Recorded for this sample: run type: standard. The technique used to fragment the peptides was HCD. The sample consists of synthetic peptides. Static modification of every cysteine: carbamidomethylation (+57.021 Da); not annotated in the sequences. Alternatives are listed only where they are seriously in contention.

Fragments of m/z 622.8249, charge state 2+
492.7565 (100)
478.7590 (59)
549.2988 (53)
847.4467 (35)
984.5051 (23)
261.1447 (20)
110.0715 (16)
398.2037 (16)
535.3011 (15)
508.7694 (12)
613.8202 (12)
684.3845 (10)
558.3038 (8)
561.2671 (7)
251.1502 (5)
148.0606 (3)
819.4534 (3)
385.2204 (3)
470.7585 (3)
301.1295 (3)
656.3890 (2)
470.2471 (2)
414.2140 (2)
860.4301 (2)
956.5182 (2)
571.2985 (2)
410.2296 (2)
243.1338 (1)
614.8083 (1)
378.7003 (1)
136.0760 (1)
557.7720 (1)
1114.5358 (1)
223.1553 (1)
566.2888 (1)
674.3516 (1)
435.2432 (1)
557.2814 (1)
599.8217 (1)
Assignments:
mz,ion
148.0606,y1 +E
261.1447,y2 +L
398.2037,y3 +H
561.2671,y4 +Y
674.3516,y5 +L
860.4301,y6 +W
508.7694,y7^2 +R
566.2888,y8^2 +D
385.2204,b3 +LDR
571.2985,b4 +W
684.3845,b5 +L
847.4467,b6 +Y
984.5051,b7 +H
492.7565,b7^2
549.2988,b8^2 +L
243.1338,y2-H2O
1114.5358,y8-NH3
557.2814,y8-H2O^2
557.7720,y8-NH3^2
656.3890,a5
819.4534,a6
613.8202,parent-H2O^2
223.1553,int(HL-CO)
251.1502,int(HL)
301.1295,int(YH)
414.2140,int(LYH)
110.0715,imm H
136.0760,imm Y
Best match: LDRWLYHLE
How sure: 0.99
Competing matches: nothing close
Matched intensity: 78%